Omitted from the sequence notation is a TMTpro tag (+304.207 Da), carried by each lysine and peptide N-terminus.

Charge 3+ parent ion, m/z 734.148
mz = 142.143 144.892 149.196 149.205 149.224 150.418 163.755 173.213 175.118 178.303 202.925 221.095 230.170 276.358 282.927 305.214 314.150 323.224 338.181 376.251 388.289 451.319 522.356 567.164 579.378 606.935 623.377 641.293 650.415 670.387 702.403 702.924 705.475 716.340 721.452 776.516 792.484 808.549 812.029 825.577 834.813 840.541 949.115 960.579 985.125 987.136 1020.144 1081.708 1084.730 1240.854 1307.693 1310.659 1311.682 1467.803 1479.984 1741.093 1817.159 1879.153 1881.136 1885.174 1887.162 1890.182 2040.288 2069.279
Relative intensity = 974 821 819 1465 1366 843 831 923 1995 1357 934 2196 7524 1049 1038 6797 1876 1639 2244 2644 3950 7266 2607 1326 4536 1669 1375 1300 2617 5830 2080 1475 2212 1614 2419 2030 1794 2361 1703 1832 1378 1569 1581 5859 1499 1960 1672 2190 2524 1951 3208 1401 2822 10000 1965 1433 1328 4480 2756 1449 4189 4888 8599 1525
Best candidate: AKKPAAAAGAK
Match confidence: firm, 99%
Mods: only the fixed ones; Calculated mass: 2199.4209 Da; Intensity explained: 26%; Bond coverage: 9 of 10; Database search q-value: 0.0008
Fragment annotation: 305.214 = whole tag | 376.251 = b1 | 451.319 = y1 | 522.356 = y2 | 579.378 = y3 | 650.415 = y4 | 721.452 = y5 | 792.484 = y6 | 808.549 = b2 | 960.579 = y8 | 1240.854 = b3 | 1479.984 = b6

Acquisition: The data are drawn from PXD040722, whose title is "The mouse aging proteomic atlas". The sample material stems from Mus musculus. Recorded for this sample: strain: C57BL/6J; genotype: wild type; mixed in run: ages 6, 15, 24 and 30 months. Peptides were produced with trypsin as the protease. The data come from Orbitrap Fusion Lumos.